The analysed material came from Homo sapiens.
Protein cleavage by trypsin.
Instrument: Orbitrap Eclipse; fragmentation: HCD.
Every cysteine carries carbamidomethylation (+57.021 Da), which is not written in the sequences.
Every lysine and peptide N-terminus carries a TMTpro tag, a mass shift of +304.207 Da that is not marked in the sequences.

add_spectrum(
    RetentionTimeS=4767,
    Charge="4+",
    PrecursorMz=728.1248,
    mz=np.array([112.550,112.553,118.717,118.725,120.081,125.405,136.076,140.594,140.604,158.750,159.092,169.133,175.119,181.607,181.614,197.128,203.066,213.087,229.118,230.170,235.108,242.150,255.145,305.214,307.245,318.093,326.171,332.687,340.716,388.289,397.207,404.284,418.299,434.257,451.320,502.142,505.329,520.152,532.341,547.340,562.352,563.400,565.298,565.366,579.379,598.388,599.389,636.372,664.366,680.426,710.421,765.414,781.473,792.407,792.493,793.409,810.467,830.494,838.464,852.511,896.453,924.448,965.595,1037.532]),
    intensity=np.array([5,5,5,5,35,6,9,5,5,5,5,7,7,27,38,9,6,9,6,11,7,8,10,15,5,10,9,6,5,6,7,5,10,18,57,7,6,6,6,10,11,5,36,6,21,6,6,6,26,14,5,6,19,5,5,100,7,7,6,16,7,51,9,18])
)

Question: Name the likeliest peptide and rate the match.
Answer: {"EMVEMLFSDDSDLQLATTQK": "secure"}

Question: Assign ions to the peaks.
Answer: 451.320 -> y1; 579.379 -> y2; 680.426 -> y3; 340.716 -> y3++; 781.473 -> y4; 852.511 -> y5; 965.595 -> y6; 434.257 -> b1; 565.298 -> b2; 664.366 -> b3; 793.409 -> b4; 924.448 -> b5; 1037.532 -> b6; 562.352 -> y2-NH3; 636.372 -> a3; 765.414 -> a4; 896.453 -> a5; 203.066 -> int(SD); 229.118 -> int(VE); 235.108 -> int(FS); 242.150 -> int(LQ); 318.093 -> int(SDD); 120.081 -> immonium F; 305.214 -> cleaved tag

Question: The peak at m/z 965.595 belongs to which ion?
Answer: Ion: y6. m/z: 965.595. Corresponds to the last 6 residues (LATTQK), charge 1+.

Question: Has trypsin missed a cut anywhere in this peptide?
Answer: Missed sites: 0.

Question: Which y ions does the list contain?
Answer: y1, y2, y3, y4, y5 and y6.